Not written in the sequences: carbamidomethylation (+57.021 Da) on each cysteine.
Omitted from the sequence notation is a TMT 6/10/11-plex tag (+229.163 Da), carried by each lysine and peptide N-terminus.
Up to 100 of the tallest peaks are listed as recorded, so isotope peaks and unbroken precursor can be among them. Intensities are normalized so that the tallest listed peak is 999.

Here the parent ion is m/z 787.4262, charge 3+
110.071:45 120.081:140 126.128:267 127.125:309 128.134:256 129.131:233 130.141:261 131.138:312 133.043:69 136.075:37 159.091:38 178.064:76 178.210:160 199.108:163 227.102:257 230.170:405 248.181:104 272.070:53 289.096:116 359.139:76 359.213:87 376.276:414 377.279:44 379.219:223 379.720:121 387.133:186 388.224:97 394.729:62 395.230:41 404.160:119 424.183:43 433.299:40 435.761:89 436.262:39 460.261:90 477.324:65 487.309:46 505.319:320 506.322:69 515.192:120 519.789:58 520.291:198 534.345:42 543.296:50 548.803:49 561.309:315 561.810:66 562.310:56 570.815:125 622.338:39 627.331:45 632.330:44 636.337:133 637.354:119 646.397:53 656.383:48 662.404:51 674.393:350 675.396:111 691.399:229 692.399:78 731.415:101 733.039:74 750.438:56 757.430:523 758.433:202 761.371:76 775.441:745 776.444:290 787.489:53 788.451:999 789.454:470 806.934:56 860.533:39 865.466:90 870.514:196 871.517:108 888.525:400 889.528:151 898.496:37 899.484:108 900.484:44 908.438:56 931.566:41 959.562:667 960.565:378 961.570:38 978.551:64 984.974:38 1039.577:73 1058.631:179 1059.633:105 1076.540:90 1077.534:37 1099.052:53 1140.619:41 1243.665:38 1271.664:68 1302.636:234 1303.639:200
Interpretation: ETTLTLAVPECQPWEK, 99%
PTMs: only the fixed ones | Molecular formula: C100[13C]8H172N22[15N]2O32S | Error: +2.9 ppm | Share of listed intensity explained: 68% | Backbone bonds with an ion: 13 of 15 | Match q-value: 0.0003 | Species: Felis catus | Order not shown by the fragments: P9-E10, C11-Q12
Fragment annotation: 775.441 (b5+), 959.562 (b7+), 757.430 (b5-H2O+), 376.276 (y1+), 230.170 (cleaved tag), 888.525 (b6+), 960.565 (b7+ iso1), 674.393 (b4+), 505.319 (y2+), 561.309 (b3+), 131.138 (reporter), 127.125 (reporter), 776.444 (b5+ iso1), 126.128 (reporter), 130.141 (reporter), 227.102 (internal PE), 128.134 (reporter), 1302.636 (y8+), 129.131 (reporter), 691.399 (y3+), 758.433 (b5-H2O+ iso1), 1303.639 (y8+ iso1), 870.514 (b6-H2O+), 387.133 (internal PEC), 1058.631 (b8+), 199.108 (internal PE-CO), 889.528 (b6+ iso1), 515.192 (internal PECQ), 289.096 (internal CQ), 675.396 (b4+ iso1), 899.484 (y5-NH3+), 871.517 (b6-H2O+ iso1), 1059.633 (b8+ iso1), 460.261 (b2+), 1076.540 (y6+), 359.213 (b1+), 692.399 (y3+ iso1), 506.322 (y2+ iso1), 133.043 (immonium C(cam)), 394.729 (y4++), 562.310 (b3+ iso1), 646.397 (a4+), 543.296 (b3-H2O+), 656.383 (b4-H2O+), 487.309 (y2-H2O+), 377.279 (y1+ iso1), 900.484 (y5-NH3+ iso1), 395.230 (y4++ iso1), 931.566 (a7+), 860.533 (a6+), 961.570 (b7+ iso2), 159.091 (immonium W), 898.496 (y5-H2O+), 1077.534 (y6+ iso1)

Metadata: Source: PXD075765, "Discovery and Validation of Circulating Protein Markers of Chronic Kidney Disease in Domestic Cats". The sample was prepared from Felis catus. For digestion, trypsin was used. Spectrometer: Orbitrap Fusion Lumos.